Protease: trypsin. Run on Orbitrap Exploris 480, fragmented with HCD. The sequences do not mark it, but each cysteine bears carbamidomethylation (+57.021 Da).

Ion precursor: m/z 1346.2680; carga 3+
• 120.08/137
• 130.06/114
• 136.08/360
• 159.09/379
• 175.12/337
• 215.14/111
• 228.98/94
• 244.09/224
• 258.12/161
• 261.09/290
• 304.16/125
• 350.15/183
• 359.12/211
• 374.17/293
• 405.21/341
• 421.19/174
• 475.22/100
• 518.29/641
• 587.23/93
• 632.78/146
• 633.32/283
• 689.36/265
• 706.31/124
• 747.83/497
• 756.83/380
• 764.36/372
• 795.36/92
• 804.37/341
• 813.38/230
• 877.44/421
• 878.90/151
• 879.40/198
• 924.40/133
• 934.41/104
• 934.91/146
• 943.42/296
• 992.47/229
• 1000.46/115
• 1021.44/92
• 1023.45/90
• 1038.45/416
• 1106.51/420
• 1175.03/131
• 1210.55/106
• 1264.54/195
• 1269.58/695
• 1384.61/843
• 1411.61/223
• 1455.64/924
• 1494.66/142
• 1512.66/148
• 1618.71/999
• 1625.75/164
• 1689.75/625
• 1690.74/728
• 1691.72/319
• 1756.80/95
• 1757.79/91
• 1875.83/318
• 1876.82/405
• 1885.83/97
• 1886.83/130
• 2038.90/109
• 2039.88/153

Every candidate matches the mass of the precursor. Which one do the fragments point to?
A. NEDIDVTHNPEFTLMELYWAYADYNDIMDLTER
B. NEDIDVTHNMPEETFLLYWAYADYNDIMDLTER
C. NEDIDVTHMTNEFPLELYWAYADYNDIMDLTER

A, sequence NEDIDVTHNPEFTLMELYWAYADYNDIMDLTER. Ion matches (b and y): 32 for A, 24 for B and 25 for C.

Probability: 99%
Fragment ions: 1618.71 (y13), 1455.64 (y12), 1384.61 (y11), 1269.58 (y10), 518.29 (y4), 1689.75 (y14), 747.83 (b13-H2O^2+), 877.44 (y7), 1106.51 (y9), 1038.45 (b9), 1876.82 (y15 iso1), 756.83 (b13^2+), 159.09 (immonium W), 764.36 (y6), 136.08 (immonium Y), 405.21 (y3), 804.37 (b14-H2O^2+), 175.12 (y1), 1875.83 (y15), 943.42 (b16^2+), 374.17 (y6-NH3^2+), 261.09 (internal ME), 633.32 (y5), 813.38 (b14^2+), 992.47 (y8), 244.09 (b2), 1411.61 (b12), 359.12 (b3), 879.40 (b15^2+ iso1), 1264.54 (b11), 421.19 (internal YWA), 1625.75 (b14), 258.12 (internal WA), 878.90 (b15^2+), 1512.66 (b13), 632.78 (b11^2+), 934.91 (b16-NH3^2+), 1494.66 (b13-H2O), 120.08 (immonium F), 924.40 (b8), 1886.83 (b16 iso1), 304.16 (y2), 706.31 (b12^2+), 215.14 (internal TL), 2038.90 (y16), 934.41 (b16-H2O^2+), 475.22 (internal PEFT), 1885.83 (b16), 587.23 (b5)